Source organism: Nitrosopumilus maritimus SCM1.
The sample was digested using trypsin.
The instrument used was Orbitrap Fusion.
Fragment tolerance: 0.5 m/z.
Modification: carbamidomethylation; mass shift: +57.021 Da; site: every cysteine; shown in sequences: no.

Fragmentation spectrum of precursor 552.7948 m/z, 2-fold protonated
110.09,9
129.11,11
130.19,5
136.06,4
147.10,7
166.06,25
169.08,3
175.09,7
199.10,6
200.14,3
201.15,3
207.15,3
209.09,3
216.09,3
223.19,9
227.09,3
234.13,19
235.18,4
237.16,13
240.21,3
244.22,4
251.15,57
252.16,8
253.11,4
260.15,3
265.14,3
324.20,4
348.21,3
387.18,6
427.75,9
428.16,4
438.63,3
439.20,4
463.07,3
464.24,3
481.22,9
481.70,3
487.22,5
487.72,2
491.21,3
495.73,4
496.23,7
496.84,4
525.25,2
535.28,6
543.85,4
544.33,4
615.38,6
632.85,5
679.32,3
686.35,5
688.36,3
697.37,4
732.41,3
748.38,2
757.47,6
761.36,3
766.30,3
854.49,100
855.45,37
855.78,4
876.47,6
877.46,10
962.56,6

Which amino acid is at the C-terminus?
Arginine, R.

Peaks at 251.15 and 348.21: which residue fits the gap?
Spacing 97.06 -> proline (P), residue mass 97.05.

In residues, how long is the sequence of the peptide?
Number of residues: 10.

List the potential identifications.
1. IHPAAVEPDR, 99%

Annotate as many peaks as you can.
854.49 -> y8+; 251.15 -> b2+; 855.45 -> y8+ M+1; 234.13 -> b2-NH3+; 110.09 -> H immonium; 223.19 -> a2+; 427.75 -> y8++; 496.23 -> y9++; 175.09 -> y1+; 387.18 -> y3+; 757.47 -> y7+; 615.38 -> y5+; 686.35 -> y6+; 348.21 -> b3+

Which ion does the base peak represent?
m/z 854.49 is assigned as y8+, that is, the last 8 residues (PAAVEPDR), charge 1+.

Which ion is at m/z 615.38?
The peak at m/z 615.38 is assigned to y5+, which represents the last 5 residues (VEPDR), charge 1+.